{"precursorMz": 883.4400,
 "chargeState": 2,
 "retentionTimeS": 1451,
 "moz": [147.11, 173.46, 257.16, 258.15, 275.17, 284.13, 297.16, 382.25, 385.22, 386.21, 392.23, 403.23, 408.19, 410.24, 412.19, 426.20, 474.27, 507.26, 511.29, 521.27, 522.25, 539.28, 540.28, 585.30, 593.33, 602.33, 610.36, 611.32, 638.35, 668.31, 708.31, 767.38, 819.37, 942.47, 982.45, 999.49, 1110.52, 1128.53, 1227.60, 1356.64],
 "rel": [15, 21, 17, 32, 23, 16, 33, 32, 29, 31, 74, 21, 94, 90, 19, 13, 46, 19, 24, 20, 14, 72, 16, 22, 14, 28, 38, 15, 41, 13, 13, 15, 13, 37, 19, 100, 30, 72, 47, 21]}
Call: (-17.03)-QGKLEVEGGPGEQAQQK, high, 99%
Monoisotopic mass: 1764.8642 Da; Intensity explained: 78%; Backbone bonds with an ion: 11 of 16; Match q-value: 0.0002; Source protein: Transcription elongation factor A protein-like 5 (Tceal5, Q8CCT4); Position in protein: 44-60; Organism: Mus musculus; Precursor neutral mass: 1764.865 Da
Assignments: 147.11 -> y1; 257.16 -> y2-H2O; 258.15 -> y2-NH3; 275.17 -> y2; 284.13 -> int. PGE; 297.16 -> b3; 382.25 -> a4; 386.21 -> y3-NH3; 392.23 -> b4-H2O; 403.23 -> y3; 410.24 -> b4; 412.19 -> int. PGEQ; 474.27 -> y4; 511.29 -> a5; 521.27 -> b5-H2O; 539.28 -> b5; 585.30 -> y5-NH3; 602.33 -> y5; 610.36 -> a6; 638.35 -> b6; 942.47 -> y9; 982.45 -> y10-NH3; 999.49 -> y10; 1110.52 -> y11-H2O; 1128.53 -> y11; 1227.60 -> y12; 1356.64 -> y13

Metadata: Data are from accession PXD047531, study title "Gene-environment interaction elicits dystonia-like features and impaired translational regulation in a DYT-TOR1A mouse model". The biological material was derived from Mus musculus. Sample details: material: cerebral cortex; treatment: naive (no nerve injury); fraction: 5. Digestion of the proteins employed trypsin. Acquisition details: instrument Orbitrap Fusion, fragmentation HCD.